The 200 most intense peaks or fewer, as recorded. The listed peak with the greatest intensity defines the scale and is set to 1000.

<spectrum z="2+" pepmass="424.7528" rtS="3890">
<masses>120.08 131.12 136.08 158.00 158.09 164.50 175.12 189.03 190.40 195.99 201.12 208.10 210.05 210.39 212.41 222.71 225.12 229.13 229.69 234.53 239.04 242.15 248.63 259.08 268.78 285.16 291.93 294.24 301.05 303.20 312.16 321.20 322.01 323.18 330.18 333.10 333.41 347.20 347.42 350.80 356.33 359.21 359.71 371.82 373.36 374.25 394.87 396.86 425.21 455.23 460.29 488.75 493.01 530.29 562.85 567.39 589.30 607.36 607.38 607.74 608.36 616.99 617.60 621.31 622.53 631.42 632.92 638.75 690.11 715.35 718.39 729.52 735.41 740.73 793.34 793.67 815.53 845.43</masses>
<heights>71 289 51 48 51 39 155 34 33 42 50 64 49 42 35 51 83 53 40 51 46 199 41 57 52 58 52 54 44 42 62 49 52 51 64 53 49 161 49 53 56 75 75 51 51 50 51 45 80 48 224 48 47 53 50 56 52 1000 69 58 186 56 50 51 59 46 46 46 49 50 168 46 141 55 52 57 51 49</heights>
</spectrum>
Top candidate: LQFITAR
Chance of being right: 99%
Close rivals: none found
Mods: none | Calculated monoisotopic mass: 847.4916 Da | Intensity explained: 43% | Bond coverage: 5 of 6 | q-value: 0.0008 | Source protein: SAM domain-containing protein (CHLRE_16g687966v5, A0A2K3CW66) | Residues: 1015-1021 | Taxon: Chlamydomonas reinhardtii | Observed mass: 847.491 Da
Peak annotations:
y1	175.12
y3	347.20
y4	460.29
y5	607.36
y6	735.41
b2	242.15
y1-NH3	158.09
y2-NH3	229.13
y3-NH3	330.18
y6-NH3	718.39
y6-H2O^2	359.21
b2-NH3	225.12
imm(F)	120.08
y5 13C	608.36

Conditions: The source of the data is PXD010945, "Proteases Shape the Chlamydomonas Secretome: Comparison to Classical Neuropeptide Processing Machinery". Taxon: Chlamydomonas reinhardtii. Sample details: material: soluble secretome of mating gametes; extract: SDS-PAGE gel slice, tryptic digest. Digestion of the proteins employed trypsin. Spectra from Orbitrap Fusion.